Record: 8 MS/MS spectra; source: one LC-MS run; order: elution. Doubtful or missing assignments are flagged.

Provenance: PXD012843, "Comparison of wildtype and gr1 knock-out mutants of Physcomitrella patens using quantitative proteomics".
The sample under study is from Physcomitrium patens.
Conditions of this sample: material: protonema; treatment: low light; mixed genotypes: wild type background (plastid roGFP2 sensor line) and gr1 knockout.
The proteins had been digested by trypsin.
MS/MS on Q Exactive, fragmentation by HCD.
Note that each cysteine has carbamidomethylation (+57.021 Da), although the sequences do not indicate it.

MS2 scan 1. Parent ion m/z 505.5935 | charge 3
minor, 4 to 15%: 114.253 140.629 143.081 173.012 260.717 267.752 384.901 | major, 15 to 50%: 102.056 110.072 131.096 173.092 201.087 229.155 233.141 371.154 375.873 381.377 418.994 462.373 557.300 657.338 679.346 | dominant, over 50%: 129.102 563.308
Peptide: AESTPAGNTKPPTSR at M+1 (weak)
Peak labels:
- 557.300: y_5
- 563.308: y_11++
- 657.338: y_13++
- 201.087: b_2
- 371.154: b_4-H2O
- 173.092: a_2
- 102.056: imm(E)

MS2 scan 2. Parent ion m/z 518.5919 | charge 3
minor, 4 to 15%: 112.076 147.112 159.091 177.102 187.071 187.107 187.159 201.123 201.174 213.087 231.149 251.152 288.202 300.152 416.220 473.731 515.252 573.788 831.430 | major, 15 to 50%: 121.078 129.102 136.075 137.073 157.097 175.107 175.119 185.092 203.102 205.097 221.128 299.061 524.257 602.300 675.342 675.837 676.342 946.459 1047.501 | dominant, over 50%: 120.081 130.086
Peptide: TTFGVTDDDANKIR at M+1 (very strong)
Protein: Armadillo-like repeats domain-containing protein (LOC112280519, A0A2K1KX51)
Peak labels:
- 175.119: y_1
- 288.202: y_2
- 831.430: y_7
- 416.220: y_7++
- 946.459: y_8
- 473.731: y_8++
- 1047.501: y_9
- 524.257: y_9++
- 573.788: y_10++
- 602.300: y_11++
- 675.837: y_12++
- 203.102: b_2
- 515.252: y_9-H2O++
- 185.092: b_2-H2O
- 175.107: a_2
- 129.102: int(GV-CO)
- 157.097: int(GV)
- 177.102: int(FG-CO)
- 187.071: int(DA)
- 201.123: int(VT)
- 205.097: int(FG)
- 120.081: imm(F)
- 676.342: y_12++ 13C

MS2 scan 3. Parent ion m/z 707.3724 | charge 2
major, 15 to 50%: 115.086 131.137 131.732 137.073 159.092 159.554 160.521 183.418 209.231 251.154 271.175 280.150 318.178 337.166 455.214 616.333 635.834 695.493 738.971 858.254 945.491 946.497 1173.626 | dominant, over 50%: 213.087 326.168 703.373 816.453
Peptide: AAPDLELSANLGNK at M+1 (very strong)
Protein: Uncharacterized protein (LOC112287891, A9SD20)
Peak labels:
- 318.178: y_3
- 616.333: y_6
- 703.373: y_7
- 816.453: y_8
- 945.491: y_9
- 1173.626: y_11
- 635.834: y_12++
- 115.086: a_2
- 326.168: int(PDL)
- 455.214: int(PDLE)
- 946.497: y_9 13C

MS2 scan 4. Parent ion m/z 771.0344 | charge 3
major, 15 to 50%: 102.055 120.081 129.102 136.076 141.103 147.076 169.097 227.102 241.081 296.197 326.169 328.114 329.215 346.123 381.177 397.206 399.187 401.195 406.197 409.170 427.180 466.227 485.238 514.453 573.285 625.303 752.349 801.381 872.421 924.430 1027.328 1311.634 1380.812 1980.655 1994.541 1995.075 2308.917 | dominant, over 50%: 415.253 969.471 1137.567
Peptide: EESVPEVASASSPAPAPMAEEPK at M+1 (strong)
Protein: Uncharacterized protein (LOC112275815, A9SVQ5)
Peak labels:
- 573.285: y_5
- 801.381: y_7
- 401.195: y_7++
- 872.421: y_8
- 969.471: y_9
- 485.238: y_9++
- 1137.567: y_11
- 1311.634: y_13
- 346.123: b_3
- 129.102: y_1-H2O
- 924.430: y_19-H2O++
- 241.081: b_2-H2O
- 328.114: b_3-H2O
- 427.180: b_4-H2O
- 752.349: b_7-H2O
- 102.055: a_1
- 141.103: int(PA-CO)
- 169.097: int(PA)
- 227.102: int(PE)
- 326.169: int(VPE)
- 397.206: int(PEVA)

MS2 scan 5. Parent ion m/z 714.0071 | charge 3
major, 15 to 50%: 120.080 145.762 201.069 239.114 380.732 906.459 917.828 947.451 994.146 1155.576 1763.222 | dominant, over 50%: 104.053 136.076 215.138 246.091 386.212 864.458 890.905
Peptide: MNLSEEVDLEDYVSRPDK at M+1 (weak)
Peak labels:
- 864.458: y_7
- 947.451: y_16++
- 246.091: b_2
- 890.905: b_15++
- 104.053: imm(M)
- 136.076: imm(Y)

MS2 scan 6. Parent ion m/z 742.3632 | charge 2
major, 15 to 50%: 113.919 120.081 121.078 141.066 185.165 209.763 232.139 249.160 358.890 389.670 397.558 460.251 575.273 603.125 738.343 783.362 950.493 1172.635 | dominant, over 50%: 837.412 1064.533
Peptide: GTNFNIVYDIN(+0.98)GR (very strong)
Protein: NAD-dependent epimerase/dehydratase domain-containing protein (LOC112275182, A9SEW4)
Peak labels:
- 232.139: y_2
- 460.251: y_4
- 575.273: y_5
- 738.343: y_6
- 837.412: y_7
- 950.493: y_8
- 1064.533: y_9
- 141.066: b_2-H2O
- 120.081: imm(F)

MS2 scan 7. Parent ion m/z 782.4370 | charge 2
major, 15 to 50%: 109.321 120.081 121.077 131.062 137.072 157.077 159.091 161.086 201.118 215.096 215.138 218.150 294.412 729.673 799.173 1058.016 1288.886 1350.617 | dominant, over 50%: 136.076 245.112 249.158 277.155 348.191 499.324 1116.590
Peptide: IYAVFDNQLPAALK at M+1 (moderate)
Peak labels:
- 499.324: y_5
- 1116.590: y_10
- 277.155: b_2
- 348.191: b_3
- 249.158: a_2
- 120.081: imm(F)
- 136.076: imm(Y)

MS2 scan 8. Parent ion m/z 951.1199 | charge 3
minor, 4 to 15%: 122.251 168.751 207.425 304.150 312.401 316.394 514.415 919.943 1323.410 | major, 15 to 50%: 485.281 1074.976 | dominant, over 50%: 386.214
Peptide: GHNFALTANFEDVDADSYDALVVPGGR at M+1 (weak)
Peak labels:
- 386.214: y_4
- 485.281: y_5